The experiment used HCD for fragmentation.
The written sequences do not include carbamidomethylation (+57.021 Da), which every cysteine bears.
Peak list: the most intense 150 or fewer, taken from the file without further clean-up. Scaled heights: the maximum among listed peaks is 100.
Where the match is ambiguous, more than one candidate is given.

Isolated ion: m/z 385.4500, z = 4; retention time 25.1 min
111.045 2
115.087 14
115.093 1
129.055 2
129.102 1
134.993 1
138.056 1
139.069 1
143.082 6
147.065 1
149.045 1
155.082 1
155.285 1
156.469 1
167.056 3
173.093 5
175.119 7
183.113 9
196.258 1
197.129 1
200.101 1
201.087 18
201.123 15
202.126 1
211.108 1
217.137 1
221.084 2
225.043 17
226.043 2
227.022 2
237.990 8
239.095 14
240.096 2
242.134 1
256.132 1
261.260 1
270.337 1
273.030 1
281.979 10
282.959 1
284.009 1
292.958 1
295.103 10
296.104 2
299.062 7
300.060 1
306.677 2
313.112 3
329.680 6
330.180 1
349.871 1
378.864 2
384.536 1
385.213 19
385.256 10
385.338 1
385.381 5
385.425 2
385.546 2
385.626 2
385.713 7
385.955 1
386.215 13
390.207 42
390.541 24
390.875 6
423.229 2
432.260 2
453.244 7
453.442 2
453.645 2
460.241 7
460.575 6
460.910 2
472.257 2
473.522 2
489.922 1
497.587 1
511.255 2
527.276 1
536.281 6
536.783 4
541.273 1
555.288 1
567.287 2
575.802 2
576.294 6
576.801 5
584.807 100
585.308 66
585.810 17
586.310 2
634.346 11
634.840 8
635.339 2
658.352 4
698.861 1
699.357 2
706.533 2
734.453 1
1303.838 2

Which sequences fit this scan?
AAEVPQREPEKER [0.90]

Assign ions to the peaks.
584.81: y9^2, 585.31: y9^2 13C, 390.21: y9^3, 390.54: y9^3 13C, 201.09: int AE, 585.81: y9^2 13C2, 115.09: a2, 634.35: y10^2, 175.12: y1, 576.29: y9-NH3^2, 143.08: b2, 390.88: y9^3 13C2, 329.68: y5^2, 536.28: y8^2, 173.09: int AE-CO, 536.78: y8^2 13C, 658.35: y5, 472.26: y7^2, 423.23: y10^3, 432.26: y3, 699.36: y11^2 13C, 586.31: y9^2 13C3, 575.80: y9-H2O^2, 330.18: y5^2 13C, 527.28: y8-H2O^2, 698.86: y11^2, 489.92: y12^3, 197.13: int VP

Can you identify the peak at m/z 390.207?
m/z 390.207 is labelled y9^3, which refers to the last 9 residues (PQREPEKER), charge 3+.

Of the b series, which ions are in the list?
b2.

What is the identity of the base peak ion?
Identity of m/z 584.807: y9^2 - the last 9 residues (PQREPEKER), charge 2+.